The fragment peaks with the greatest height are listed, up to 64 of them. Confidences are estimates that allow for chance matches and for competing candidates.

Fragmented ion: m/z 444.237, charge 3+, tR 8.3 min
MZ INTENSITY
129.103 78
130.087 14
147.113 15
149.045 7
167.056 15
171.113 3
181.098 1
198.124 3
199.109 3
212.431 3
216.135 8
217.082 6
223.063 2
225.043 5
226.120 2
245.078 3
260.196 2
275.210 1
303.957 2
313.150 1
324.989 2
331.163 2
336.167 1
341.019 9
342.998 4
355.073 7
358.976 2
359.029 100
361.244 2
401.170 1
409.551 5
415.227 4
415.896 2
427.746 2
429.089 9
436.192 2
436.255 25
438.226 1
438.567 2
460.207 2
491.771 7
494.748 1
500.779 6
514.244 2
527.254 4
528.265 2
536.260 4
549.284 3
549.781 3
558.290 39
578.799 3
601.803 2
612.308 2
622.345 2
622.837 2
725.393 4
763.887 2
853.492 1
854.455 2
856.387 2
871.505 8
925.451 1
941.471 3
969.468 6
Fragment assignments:
147.113 → y1
260.196 → y2
361.244 → y3
871.505 → y7
436.255 → y7^2+
500.779 → y8^2+
558.290 → y9^2+
622.345 → y10^2+
415.227 → y10^3+
216.135 → b2
331.163 → b3
460.207 → b4
536.260 → b9^2+
129.103 → y1-H2O
130.087 → y1-NH3
853.492 → y7-H2O
427.746 → y7-NH3^2+
491.771 → y8-H2O^2+
549.284 → y9-H2O^2+
549.781 → y9-NH3^2+
198.124 → b2-H2O
199.109 → b2-NH3
313.150 → b3-H2O
527.254 → b9-H2O^2+
438.567 → parent-NH3^3+
725.393 → int(PQRETL)
Rank 1: SKDEPQRETLK
Estimated confidence: confident, 99%
Mods: none; Molecular formula: C55H95N17O21; Intensity explained: 52%; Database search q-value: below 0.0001; From protein: CD9 antigen (Cd9, P40240); Taxon: Mus musculus; Order taken from the database: P5-E8

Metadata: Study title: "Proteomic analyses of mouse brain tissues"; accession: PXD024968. The sample comes from Mus musculus. The proteins underwent trypsin digestion. The spectra come from Q Exactive HF, and fragmentation was by HCD.